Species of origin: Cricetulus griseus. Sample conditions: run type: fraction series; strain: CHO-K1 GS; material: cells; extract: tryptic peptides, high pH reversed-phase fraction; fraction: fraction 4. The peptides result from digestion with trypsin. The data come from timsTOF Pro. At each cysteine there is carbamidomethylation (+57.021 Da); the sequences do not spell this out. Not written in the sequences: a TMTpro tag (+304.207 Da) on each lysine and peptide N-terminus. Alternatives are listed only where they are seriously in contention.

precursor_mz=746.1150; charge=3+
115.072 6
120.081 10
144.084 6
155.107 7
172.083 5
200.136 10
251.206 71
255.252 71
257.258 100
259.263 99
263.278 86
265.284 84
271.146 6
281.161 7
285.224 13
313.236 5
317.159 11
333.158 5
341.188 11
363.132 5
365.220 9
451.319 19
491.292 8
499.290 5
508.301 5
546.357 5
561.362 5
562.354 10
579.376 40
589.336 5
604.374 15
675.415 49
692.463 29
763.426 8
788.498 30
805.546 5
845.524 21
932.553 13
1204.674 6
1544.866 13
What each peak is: 451.319 -> y1, 579.376 -> y2, 692.463 -> y3, 805.546 -> y4, 491.292 -> b1, 604.374 -> b2, 675.415 -> b3, 788.498 -> b4, 845.524 -> b5, 932.553 -> b6, 1204.674 -> b10, 1544.866 -> b13, 562.354 -> y2-17
First choice: WLALGSTGGGLNLIQK
Probability: 0.99
Alternatives: nothing close
Calculated mass: 2235.3236 Da; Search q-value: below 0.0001; Measured neutral mass: 2235.323 Da; Stretches of unproven order: T7-G10, L11-N12